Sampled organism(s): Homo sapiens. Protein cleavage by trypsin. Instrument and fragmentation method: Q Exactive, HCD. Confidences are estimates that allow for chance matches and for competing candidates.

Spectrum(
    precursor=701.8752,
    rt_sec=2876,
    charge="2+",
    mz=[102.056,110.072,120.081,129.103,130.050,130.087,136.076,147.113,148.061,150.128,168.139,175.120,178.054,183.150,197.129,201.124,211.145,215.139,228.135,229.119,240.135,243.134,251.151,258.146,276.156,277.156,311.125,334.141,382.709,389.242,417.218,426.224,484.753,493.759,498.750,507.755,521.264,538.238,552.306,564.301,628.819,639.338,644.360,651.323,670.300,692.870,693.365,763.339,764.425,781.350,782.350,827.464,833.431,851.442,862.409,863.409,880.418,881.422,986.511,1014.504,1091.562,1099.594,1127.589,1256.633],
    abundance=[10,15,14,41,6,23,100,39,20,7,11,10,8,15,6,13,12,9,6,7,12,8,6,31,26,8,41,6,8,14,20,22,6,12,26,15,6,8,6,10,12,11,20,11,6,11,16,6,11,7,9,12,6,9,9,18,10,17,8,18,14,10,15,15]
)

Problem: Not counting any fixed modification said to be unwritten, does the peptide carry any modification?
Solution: Negative.

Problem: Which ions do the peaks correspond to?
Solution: Imm-Y = 136.076, y1-H2O = 129.103, y1 = 147.113, y2-H2O = 258.146, y2 = 276.156, b8-H2O(2+) = 498.750, y1-NH3 = 130.087, b7(2+) = 426.224, b7-H2O(2+) = 417.218, b8 = 1014.504, precursor-NH3(2+) = 693.365, b9 = 1127.589, b10 = 1256.633, b8(2+) = 507.755, y3 = 389.242, int IS = 201.124, b10(2+) = 628.819, b5 = 651.323, precursor-H2O(2+) = 692.870, y5 = 639.338, Imm-E = 102.056, a9 = 1099.594, b9(2+) = 564.301, int LE-CO = 215.139, b7 = 851.442, int LE = 243.134, b6(2+) = 382.709, int YL = 277.156, a8 = 986.511, b4 = 538.238, int DL = 229.119, y4 = 552.306, b7-H2O = 833.431

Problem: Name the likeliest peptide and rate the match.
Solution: YMKDLISYLEK (99%)

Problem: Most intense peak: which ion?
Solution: m/z 136.076 is labelled Imm-Y, which refers to the immonium ion of tyrosine.

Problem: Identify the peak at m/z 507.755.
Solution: Peak m/z 507.755 -> b8(2+): the first 8 residues (YMKDLISY), charge 2+.